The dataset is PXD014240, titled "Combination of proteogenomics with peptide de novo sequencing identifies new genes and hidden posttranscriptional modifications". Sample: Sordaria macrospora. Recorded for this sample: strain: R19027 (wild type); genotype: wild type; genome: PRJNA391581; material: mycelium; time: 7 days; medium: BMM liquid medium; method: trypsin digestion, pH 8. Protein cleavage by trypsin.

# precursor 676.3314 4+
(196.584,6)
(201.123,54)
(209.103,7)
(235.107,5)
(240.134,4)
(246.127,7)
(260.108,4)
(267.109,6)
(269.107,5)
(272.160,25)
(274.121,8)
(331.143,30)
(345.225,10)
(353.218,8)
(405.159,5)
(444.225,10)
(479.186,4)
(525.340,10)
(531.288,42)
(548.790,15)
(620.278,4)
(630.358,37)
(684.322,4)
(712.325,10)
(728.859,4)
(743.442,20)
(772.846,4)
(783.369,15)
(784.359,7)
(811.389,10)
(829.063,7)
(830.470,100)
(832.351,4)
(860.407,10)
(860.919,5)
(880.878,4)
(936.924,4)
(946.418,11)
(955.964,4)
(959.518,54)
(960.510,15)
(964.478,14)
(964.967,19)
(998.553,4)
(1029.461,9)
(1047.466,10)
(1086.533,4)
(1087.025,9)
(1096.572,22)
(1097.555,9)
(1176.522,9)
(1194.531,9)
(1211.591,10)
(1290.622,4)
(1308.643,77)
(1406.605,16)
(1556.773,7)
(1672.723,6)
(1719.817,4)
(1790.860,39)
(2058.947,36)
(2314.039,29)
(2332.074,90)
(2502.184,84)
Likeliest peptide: SIAVC[Carbamidomethyl]LMHAYTFPDHESLVGEVAR (99%)
Theoretical neutral mass: 2701.2992 Da
Mass error: -1.0 ppm
Matched intensity: 80%
Backbone bonds with an ion: 17 of 23
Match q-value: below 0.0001
Taxon: Sordaria macrospora
Measured neutral mass: 2701.296 Da
Residues the ladder does not order: S1-I2, C5-L6, T11-F12, G20-E21, V22-R24
Fragment assignments: 201.123 = b2+ | 209.103 = int(HA) | 235.107 = int(AY) | 246.127 = int(C[Carbamidomethyl]L-CO) | 260.108 = int(VC[Carbamidomethyl]) | 267.109 = int(HE) | 269.107 = int(MH) | 272.160 = b3+ | 274.121 = int(C[Carbamidomethyl]L) | 331.143 = int(AVC[Carbamidomethyl]) | 345.225 = y3+ | 353.218 = b4-H2O+ | 405.159 = int(C[Carbamidomethyl]LM) | 444.225 = int(IAVC[Carbamidomethyl]) | 479.186 = int(PDHE) | 531.288 = y5+ | 548.790 = y10++ | 630.358 = y6+ | 743.442 = y7+ | 830.470 = y8+ | 860.407 = y15++ | 936.924 = b16++ | 955.964 = y17-NH3++ | 959.518 = y9+ | 964.478 = y17++ | 1086.533 = b19++ | 1096.572 = y10+ | 1211.591 = y11+ | 1290.622 = y12-H2O+ | 1308.643 = y12+ | 1556.773 = y14+ | 1719.817 = y15+ | 1790.860 = y16+ | 2058.947 = y18+ | 2314.039 = y20-H2O+ | 2332.074 = y20+ | 2502.184 = y22+